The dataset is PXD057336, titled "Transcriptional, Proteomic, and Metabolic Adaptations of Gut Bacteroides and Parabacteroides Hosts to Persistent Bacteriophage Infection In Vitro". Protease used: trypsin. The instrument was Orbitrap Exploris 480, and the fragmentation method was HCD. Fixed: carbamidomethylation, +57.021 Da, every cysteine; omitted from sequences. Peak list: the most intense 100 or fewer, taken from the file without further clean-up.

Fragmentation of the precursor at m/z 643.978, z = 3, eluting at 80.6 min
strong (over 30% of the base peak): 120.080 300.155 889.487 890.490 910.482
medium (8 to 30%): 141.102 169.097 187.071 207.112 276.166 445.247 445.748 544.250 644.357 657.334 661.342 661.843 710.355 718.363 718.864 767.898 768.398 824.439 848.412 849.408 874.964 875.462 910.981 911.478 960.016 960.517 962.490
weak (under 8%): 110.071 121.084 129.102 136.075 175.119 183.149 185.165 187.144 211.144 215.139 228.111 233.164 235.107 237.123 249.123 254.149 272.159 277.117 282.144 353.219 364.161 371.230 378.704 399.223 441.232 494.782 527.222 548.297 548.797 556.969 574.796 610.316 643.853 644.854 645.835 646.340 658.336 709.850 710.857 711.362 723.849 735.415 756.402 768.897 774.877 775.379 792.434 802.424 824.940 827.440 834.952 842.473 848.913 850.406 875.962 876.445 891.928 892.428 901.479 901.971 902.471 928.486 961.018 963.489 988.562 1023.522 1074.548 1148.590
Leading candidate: FSFEEAASVLSQDKDTR
P(correct): 0.99
Modified residues: none; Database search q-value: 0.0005; Measured neutral mass: 1928.912 Da; Order not shown by the fragments: S8-V9, S11-D15
Fragment matches: {"120.080": "immonium F", "276.166": "y2", "207.112": "a2", "849.408": "y7", "710.355": "y13^2", "962.490": "y8", "848.412": "y15^2", "235.107": "b2", "774.877": "y14^2", "175.119": "y1", "775.379": "y14^2 M+1", "848.913": "y15^2 M+1", "891.928": "y16^2", "710.857": "y13^2 M+1", "892.428": "y16^2 M+1", "645.835": "y12^2", "371.230": "int ASVL", "963.489": "y8 M+1", "1148.590": "y10", "610.316": "y11^2", "646.340": "y12^2 M+1", "121.084": "immonium F M+1", "711.362": "y13^2 M+2", "364.161": "b3-H2O", "574.796": "y10^2", "850.406": "y7 M+1"}